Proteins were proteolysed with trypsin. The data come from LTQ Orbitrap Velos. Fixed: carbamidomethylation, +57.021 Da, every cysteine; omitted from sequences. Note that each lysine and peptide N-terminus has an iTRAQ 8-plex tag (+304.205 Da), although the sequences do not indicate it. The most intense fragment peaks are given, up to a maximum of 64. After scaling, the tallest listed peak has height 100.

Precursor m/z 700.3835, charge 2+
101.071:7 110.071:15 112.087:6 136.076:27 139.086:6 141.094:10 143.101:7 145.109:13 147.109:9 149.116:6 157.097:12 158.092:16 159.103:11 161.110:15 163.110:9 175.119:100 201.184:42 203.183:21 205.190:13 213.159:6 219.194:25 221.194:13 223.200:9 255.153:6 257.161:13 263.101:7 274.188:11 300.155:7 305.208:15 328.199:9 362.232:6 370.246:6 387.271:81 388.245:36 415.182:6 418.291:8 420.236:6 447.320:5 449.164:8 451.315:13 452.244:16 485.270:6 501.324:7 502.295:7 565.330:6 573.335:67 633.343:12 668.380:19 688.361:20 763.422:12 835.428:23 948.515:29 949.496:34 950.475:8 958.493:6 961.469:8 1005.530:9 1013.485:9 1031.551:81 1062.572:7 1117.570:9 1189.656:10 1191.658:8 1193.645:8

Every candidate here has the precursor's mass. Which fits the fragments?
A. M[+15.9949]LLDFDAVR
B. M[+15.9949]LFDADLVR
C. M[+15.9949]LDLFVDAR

The answer is B. Matched b and y ions per candidate: 6 for A, 11 for B and 5 for C.

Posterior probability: 99%
Peak assignments: R-NH3 immonium at 112.087 | y1-NH3 at 158.092 | y1 at 175.119 | y2-NH3 at 257.161 | y2 at 274.188 | internal-ADL at 300.155 | y3-NH3 at 370.246 | y3 at 387.271 | internal-DADL at 415.182 | internal-FDAD at 449.164 | b1 at 452.244 | y4-NH3 at 485.270 | y4 at 502.295 | b2 at 565.330 | y5 at 573.335 | p-CH4SO++ at 668.380 | y6 at 688.361 | y7 at 835.428 | y8 at 948.515 | b6-CH4SO at 949.496 | b6 at 1013.485 | b7-CH4SO at 1062.572